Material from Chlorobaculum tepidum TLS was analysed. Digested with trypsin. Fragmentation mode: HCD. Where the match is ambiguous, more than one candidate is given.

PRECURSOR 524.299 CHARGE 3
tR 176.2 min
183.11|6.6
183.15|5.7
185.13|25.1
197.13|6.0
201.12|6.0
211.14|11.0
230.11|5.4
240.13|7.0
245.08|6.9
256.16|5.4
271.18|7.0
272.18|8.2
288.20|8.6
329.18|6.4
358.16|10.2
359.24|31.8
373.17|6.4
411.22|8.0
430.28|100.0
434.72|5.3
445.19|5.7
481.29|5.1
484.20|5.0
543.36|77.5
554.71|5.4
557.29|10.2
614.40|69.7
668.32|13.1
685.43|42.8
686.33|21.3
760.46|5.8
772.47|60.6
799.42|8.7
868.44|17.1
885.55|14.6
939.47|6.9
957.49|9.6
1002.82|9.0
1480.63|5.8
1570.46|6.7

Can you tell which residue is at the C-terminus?
That is arginine (R).

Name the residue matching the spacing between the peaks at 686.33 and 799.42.
The spacing comes out at 113.09. That corresponds to leucine or isoleucine (L/I), residue mass 113.08.

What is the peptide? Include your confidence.
LAGSLDELSAAIAALR
Estimated confidence: 99%

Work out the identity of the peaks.
  288.20 y2 +LR
  359.24 y3 +A
  430.28 y4 +A
  543.36 y5 +I
  272.18 y5++
  614.40 y6 +A
  685.43 y7 +A
  772.47 y8 +S
  885.55 y9 +L
  185.13 b2 +LA
  329.18 b4 +GS
  557.29 b6 +LD
  686.33 b7 +E
  799.42 b8 +L
  957.49 b10 +SA
  271.18 y2-NH3
  668.32 b7-H2O
  868.44 b9-H2O
  183.11 int(SL-H2O)
  201.12 int(SL)
  230.11 int(SAA)
  245.08 int(DE)
  256.16 int(AAI)
  358.16 int(LDE)
  373.17 int(GSLD)
  445.19 int(SLDE)

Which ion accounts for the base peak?
The ion y4 accounts for m/z 430.28: the last 4 residues (AALR), charge 1+.